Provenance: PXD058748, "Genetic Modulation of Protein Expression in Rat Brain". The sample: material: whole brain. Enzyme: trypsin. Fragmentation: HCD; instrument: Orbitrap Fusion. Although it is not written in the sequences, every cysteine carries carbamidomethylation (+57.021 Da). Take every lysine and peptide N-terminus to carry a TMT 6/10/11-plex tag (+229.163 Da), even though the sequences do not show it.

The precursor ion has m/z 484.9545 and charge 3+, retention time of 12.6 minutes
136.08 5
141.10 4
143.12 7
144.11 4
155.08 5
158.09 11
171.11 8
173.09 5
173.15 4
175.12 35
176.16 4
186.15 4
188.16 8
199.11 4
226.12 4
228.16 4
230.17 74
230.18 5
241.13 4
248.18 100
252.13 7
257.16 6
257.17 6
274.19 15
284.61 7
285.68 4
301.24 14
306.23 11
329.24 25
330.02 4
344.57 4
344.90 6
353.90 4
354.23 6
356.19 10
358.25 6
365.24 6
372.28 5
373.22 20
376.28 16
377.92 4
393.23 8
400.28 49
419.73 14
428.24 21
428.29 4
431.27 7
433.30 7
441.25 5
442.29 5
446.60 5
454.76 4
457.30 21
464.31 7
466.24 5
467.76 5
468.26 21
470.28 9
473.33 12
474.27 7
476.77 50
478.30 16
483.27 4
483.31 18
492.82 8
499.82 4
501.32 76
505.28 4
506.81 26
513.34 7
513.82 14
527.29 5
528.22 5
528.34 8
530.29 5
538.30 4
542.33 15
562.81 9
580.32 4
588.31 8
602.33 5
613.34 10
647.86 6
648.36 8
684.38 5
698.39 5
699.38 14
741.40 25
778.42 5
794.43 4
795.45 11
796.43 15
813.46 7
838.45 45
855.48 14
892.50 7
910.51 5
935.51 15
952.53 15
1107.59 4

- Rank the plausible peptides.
  VATPPGATRPTR
Confidence: secure, 99%

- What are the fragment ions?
  y1 at 175.12; y3 at 373.22; y8 at 855.48; y8^2 at 428.24; y9 at 952.53; y9^2 at 476.77; y10^2 at 527.29; y11^2 at 562.81; b1 at 329.24; b2 at 400.28; b3 at 501.32; y1-NH3 at 158.09; y3-NH3 at 356.19; y6-NH3 at 684.38; y7-NH3 at 741.40; y8-NH3 at 838.45; y8-NH3^2 at 419.73; y9-NH3 at 935.51; y9-H2O^2 at 467.76; y9-NH3^2 at 468.26; y11-NH3 at 1107.59; b3-H2O at 483.31; a1 at 301.24; a2 at 372.28; a3 at 473.33; internal-PG at 155.08; internal-TP-CO at 171.11; internal-AT at 173.09; internal-TP at 199.11; internal-PGA at 226.12; internal-PPG at 252.13; internal-PGATR at 483.27; internal-PPGATR at 580.32; tag ion at 230.17